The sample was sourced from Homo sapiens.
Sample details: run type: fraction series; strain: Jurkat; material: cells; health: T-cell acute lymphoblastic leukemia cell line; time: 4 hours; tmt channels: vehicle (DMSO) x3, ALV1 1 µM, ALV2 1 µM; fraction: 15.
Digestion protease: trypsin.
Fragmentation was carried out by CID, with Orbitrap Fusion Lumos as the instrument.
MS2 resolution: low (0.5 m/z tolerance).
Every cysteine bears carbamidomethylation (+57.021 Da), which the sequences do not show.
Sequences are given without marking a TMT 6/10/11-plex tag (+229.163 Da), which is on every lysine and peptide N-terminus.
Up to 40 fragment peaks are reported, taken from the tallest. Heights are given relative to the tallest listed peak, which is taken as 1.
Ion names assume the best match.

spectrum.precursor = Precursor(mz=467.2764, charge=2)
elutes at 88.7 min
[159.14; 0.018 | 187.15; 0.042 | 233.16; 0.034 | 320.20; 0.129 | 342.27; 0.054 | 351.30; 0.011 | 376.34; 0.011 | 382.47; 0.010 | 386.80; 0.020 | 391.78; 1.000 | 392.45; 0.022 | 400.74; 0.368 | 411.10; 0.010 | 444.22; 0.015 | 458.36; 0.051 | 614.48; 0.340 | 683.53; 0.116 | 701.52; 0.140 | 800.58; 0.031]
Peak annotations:
  233.16 y2 +VD
  320.20 y3 +S
  614.48 b4
  701.52 b5 +S
  800.58 b6 +V
  683.53 b5-H2O
  458.36 precursor-H2O²⁺
Proposed peptide: TIGISVD [very strong]
Formula: C38[13C]4H73N8[15N]O14 | Calculated monoisotopic mass: 932.5382 Da | Precursor error: +0.1 ppm | Intensity explained: 35% | Protein's organism: Homo sapiens | Measured neutral mass: 932.538 Da | Order not fixed by the main ion series: T1-I4